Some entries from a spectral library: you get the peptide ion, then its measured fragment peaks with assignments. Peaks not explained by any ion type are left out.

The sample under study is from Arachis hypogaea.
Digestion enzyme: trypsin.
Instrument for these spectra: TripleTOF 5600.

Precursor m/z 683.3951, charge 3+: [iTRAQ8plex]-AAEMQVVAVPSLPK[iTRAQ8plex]
104.053 17 imm. M
376.247 40 b1
447.284 30 b2
451.311 77 y1
548.336 20 a3
548.368 76 y2
576.328 66 b3
707.355 21 b4
835.435 100 b5
845.529 69 y5
934.491 22 b6
Confidence: 0.99